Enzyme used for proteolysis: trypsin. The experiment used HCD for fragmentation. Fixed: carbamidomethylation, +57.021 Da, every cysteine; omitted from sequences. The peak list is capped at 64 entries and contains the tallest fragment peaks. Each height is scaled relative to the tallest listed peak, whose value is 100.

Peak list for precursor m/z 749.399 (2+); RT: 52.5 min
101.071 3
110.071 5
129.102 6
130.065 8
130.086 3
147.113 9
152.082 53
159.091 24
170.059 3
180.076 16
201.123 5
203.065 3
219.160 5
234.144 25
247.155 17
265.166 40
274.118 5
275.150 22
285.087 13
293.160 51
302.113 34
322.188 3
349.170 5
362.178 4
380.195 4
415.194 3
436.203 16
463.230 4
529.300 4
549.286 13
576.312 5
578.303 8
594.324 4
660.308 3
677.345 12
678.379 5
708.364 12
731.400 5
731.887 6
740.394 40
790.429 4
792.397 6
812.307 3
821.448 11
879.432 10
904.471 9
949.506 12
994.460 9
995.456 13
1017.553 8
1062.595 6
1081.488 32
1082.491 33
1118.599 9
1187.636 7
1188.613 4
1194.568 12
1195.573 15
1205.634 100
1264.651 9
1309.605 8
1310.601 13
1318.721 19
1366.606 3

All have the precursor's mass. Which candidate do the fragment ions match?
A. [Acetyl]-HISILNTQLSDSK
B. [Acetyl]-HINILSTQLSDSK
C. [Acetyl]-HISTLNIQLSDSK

C, peptide [Acetyl]-HISTLNIQLSDSK. Matched fragment ions of the b and y series: 16 for A, 14 for B and 21 for C.

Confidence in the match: firm
Assigned peaks: 101.071 is imm(Q), 110.071 is imm(H), 129.102 is y1-H2O, 130.086 is y1-NH3, 147.113 is y1, 152.082 is a1, 180.076 is b1, 201.123 is int. IS, 203.065 is int. SD, 234.144 is y2, 265.166 is a2, 275.150 is b2-H2O, 293.160 is b2, 349.170 is y3, 362.178 is b3-H2O, 380.195 is b3, 436.203 is y4, 463.230 is b4-H2O, 549.286 is y5, 576.312 is b5-H2O, 594.324 is b5, 677.345 is y6, 708.364 is b6, 740.394 is precursor-H2O++, 790.429 is y7, 821.448 is b7, 904.471 is y8, 949.506 is b8, 1017.553 is y9, 1062.595 is b9, 1118.599 is y10, 1188.613 is y11-NH3, 1205.634 is y11, 1264.651 is b11, 1318.721 is y12